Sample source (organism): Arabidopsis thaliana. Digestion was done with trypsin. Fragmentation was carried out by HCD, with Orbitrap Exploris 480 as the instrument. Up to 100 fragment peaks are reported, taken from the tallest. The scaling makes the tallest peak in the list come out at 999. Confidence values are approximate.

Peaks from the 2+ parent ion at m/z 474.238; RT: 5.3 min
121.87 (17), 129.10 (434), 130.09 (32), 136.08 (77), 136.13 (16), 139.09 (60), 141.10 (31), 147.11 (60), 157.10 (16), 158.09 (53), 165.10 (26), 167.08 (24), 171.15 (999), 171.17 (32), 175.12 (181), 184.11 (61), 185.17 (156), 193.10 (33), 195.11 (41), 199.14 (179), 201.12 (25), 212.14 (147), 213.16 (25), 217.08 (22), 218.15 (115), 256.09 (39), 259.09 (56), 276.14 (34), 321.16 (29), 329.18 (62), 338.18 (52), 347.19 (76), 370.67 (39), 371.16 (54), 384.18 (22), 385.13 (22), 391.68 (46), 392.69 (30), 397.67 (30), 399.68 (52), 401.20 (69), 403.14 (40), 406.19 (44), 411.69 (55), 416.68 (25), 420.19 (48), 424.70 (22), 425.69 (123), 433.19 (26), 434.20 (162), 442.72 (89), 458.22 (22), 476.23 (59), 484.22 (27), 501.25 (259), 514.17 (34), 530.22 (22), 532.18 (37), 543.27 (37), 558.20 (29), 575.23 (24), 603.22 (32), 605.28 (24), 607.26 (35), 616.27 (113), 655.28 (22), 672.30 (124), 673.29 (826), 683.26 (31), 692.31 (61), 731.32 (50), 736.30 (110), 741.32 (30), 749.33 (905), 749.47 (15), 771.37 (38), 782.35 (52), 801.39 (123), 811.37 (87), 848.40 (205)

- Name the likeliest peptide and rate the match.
  VVGSEEEAK - 99%

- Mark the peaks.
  {"a2": 171.15, "y7": 749.33, "y1-H2O": 129.10, "y8": 848.40, "b2": 199.14, "y2": 218.15, "y3": 347.19, "y3-H2O": 329.18, "y6": 692.31, "y1": 147.11, "y4": 476.23, "y7-H2O": 731.32, "internal-GSEE": 403.14, "y1-NH3": 130.09, "y2-NH3": 201.12, "y5": 605.28, "y8^2": 424.70, "y4-H2O": 458.22}
Likely co-fragmented peptide: M[Oxidation]KGDYYR/2 at m/z 474.72, with y1 175.12, b2 276.14, y2 338.18, y3 501.25, y4 616.27, y5 673.29, y6 801.39